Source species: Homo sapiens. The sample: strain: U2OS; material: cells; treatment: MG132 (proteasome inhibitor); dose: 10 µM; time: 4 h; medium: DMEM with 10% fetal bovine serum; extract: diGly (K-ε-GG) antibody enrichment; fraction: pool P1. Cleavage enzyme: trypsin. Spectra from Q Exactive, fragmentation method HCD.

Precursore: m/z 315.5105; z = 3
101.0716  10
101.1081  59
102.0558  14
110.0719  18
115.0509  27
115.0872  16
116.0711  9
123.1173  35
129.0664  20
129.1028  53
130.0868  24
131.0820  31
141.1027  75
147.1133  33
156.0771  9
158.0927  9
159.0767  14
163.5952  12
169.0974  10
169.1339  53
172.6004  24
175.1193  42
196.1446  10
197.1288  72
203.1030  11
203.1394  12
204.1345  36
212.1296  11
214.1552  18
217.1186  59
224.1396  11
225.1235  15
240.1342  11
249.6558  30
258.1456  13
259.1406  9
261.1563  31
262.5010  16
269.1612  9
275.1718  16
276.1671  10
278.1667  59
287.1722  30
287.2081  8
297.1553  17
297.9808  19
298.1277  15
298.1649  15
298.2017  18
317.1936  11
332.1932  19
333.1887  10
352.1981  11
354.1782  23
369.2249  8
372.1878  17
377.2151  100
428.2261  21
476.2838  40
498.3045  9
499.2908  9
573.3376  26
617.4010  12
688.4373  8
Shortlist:
* K[GG]EPVTTR	near certain
PTMs: a diglycine remnant of ubiquitin on K1; Elemental formula: C39H69N13O14; Calculated mass: 943.5087 Da; Error: +1.0 ppm; Explained intensity: 25%; Bonds covered: 5 of 6; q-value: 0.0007; Taxon: Homo sapiens
Peak annotations:
  102.0558 immonium E
  158.0927 y(1)-NH3
  175.1193 y(1)
  259.1406 y(2)-NH3
  276.1671 y(2)
  278.1667 y(5)-H2O^2
  287.1722 y(5)^2
  354.1782 b(2)-H2O
  372.1878 b(2)
  377.2151 y(3)
  476.2838 y(4)
  573.3376 y(5)